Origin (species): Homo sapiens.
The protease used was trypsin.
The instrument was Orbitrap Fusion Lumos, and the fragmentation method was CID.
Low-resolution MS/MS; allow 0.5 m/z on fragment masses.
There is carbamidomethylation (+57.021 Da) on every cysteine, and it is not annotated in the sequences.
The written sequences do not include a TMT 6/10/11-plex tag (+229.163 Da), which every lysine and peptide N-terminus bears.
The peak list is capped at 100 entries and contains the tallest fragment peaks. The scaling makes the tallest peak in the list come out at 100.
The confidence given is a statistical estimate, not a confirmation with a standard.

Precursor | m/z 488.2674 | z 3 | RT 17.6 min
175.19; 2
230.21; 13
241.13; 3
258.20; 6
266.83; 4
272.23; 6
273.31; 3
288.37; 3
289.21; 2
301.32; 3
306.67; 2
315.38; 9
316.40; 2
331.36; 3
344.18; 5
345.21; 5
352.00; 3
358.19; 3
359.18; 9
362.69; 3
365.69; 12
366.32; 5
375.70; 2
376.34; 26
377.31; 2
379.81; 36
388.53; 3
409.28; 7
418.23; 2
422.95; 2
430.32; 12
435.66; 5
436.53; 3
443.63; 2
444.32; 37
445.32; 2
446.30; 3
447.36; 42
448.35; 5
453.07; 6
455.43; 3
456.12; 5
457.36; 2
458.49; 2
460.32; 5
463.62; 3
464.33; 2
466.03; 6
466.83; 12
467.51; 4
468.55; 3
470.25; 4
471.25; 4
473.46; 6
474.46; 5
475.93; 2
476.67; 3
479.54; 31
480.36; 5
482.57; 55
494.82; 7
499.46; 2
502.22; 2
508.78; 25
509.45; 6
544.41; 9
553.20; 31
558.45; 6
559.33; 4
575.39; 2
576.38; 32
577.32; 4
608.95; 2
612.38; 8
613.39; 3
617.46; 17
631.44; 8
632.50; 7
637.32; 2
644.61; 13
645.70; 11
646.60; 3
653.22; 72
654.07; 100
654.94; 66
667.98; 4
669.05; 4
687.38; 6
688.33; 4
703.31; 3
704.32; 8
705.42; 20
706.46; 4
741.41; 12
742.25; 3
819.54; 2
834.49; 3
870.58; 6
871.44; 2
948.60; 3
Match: ERNEEEAK
Est. probability: 99%
Other possibilities: nothing close
Formula: C55[13C]8H105N15[15N]2O22; Calculated mass: 1461.7829 Da; Share of listed intensity explained: 39%; Protein: Serine/Arginine-related protein 53 (RSRC1, Q96IZ7); Position in protein: 205-212; Organism: Homo sapiens; Stretches of unproven order: none
Identified fragments: 482.57 [precursor-H2O+++], 447.36 [y2], 444.32 [b5++], 379.81 [b4++], 576.38 [y3], 553.20 [y7++], 376.34 [y1], 508.78 [b6++], 705.42 [y4], 430.32 [y2-NH3], 741.41 [b4-NH3], 315.38 [b3++], 359.18 [b1], 544.41 [b7++], 612.38 [b3-NH3], 448.35 [y2 13C], 706.46 [y4 13C], 577.32 [y3 13C], 834.49 [y5], 742.25 [b4-NH3 13C], 613.39 [b3-NH3 13C], 948.60 [y6], 377.31 [y1 13C]